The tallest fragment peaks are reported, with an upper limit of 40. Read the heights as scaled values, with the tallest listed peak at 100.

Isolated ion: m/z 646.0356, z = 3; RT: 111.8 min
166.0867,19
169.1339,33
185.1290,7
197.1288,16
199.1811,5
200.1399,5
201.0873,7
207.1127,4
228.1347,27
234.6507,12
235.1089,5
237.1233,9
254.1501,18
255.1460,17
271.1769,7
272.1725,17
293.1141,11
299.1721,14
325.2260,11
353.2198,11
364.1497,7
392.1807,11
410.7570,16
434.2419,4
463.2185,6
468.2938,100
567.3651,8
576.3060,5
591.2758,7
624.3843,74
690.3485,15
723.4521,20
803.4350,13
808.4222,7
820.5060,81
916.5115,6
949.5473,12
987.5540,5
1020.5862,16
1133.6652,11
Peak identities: 169.1339 PV-CO internal; 185.1290 LA internal; 197.1288 PV internal; 200.1399 a3; 201.0873 AE internal; 207.1127 AY-CO internal; 228.1347 b3; 234.6507 y4++; 235.1089 AY internal; 254.1501 PVG internal; 255.1460 y2-NH3; 271.1769 a4; 272.1725 y2; 293.1141 YE internal; 299.1721 b4; 353.2198 PVGV internal; 364.1497 AYE internal; 392.1807 YEV internal; 410.7570 y8++; 463.2185 AYEV internal; 468.2938 y4; 567.3651 y5; 591.2758 b6; 624.3843 y6; 690.3485 b7; 723.4521 y7; 803.4350 b8; 820.5060 y8; 916.5115 b9; 949.5473 y9; 987.5540 b10; 1020.5862 y10; 1133.6652 y11
What it could be:
#1 GGLAYEVILAEPVGVPVPR: firm, 99%
Mods: none
Chemical formula: C90H146N22O25
Backbone bonds with an ion: 13 of 18
Taxon: Bombyx mori
Measured neutral mass: 1935.085 Da
Order not shown by the fragments: G1-L3, Y5-E6, P16-V17, P18-R19

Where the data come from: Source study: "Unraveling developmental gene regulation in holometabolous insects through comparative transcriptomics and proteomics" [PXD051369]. Origin (species): Bombyx mori. Recorded for this sample: material: whole animal; time: pupa, day 3 post-pupation; stage: pupa. Digestion protease: trypsin. Instrument used: Orbitrap Exploris 480. Fragmentation used: HCD.